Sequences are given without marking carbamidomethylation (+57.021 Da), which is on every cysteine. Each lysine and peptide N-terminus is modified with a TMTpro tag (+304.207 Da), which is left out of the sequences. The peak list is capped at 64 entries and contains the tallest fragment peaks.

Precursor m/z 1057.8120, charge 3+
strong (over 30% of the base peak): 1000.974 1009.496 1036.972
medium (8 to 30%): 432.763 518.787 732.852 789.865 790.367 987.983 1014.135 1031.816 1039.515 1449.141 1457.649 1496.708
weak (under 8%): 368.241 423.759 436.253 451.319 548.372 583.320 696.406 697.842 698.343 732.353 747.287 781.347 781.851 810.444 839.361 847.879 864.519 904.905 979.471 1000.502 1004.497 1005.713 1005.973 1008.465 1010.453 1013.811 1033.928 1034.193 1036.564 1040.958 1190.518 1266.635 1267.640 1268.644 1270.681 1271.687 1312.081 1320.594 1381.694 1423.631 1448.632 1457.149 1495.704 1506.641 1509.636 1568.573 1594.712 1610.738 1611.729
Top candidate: MFINNDNINDDS[Phospho]NEDGDERQK - 99%
Elemental formula: C114[13C]14H202N33[15N]4O52PS
Calculated mass: 3170.4109 Da
Error: +1.0 ppm
Bond coverage: 13 of 20
From protein: Asparagine synthase (PF3D7_1324000, Q8IE77)
Position in protein: 1165-1185
Precursor neutral mass: 3170.414 Da
Peak identities: 368.241 is y_3^2 | 423.759 is y_4-H2O^2 | 432.763 is y_4^2 | 436.253 is b_1 | 451.319 is y_1 | 518.787 is y_6^2 | 583.320 is b_2 | 696.406 is b_3 | 697.842 is y_9^2 | 732.353 is y_10-H3PO4^2 | 732.852 is y_10-H3PO4^2 iso1 | 781.347 is y_10^2 | 781.851 is y_10^2 iso1 | 789.865 is y_11-H3PO4^2 | 790.367 is y_11-H3PO4^2 iso1 | 810.444 is b_4 | 864.519 is y_4 | 1036.564 is y_6 | 1039.515 is b_6 | 1266.635 is b_8 | 1267.640 is b_8 iso1 | 1268.644 is b_8 iso2 | 1495.704 is b_10 | 1496.708 is b_10 iso1 | 1610.738 is b_11

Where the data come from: Sample origin: Plasmodium falciparum 3D7. Sample details: strain: 3D7; material: schizonts; treatment: compound 2 for 2 h then washout for 15 min; extract: phosphopeptides (SMOAC TiO2 and Fe-NTA), high pH reversed-phase fraction; tmt mix: PKG-GFP control, pkg T695A and pkg T695E lines (rapamycin treated), 3 biological x 2 technical replicates; fraction: 4. The sample was digested using trypsin. Peptides were fragmented with CID and the spectra were recorded on Orbitrap Eclipse.